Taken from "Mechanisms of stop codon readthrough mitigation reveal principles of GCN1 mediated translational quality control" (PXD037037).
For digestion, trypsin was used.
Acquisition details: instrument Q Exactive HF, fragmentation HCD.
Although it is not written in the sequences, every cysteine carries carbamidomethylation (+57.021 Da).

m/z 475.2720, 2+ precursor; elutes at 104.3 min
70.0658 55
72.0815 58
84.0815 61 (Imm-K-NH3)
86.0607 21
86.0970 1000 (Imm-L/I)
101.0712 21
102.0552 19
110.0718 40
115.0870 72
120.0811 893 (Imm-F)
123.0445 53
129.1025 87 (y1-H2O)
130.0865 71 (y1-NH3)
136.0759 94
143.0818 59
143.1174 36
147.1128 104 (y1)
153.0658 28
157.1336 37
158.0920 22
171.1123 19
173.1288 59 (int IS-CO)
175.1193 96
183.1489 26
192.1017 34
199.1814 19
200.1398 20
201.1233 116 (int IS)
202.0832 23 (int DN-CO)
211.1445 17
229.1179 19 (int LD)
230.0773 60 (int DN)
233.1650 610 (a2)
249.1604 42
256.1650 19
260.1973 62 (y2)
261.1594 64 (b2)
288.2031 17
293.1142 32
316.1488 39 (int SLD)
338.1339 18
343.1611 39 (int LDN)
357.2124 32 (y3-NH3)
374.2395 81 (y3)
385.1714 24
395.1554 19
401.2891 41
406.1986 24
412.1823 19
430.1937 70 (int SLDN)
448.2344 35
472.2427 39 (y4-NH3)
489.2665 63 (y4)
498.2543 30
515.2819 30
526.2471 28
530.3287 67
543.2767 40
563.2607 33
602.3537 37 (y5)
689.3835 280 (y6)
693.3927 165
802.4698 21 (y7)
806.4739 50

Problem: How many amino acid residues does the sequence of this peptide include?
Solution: The peptide is 8 residues long.

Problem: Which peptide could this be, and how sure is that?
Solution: FISLDNLK
Assignment confidence: very high, 99%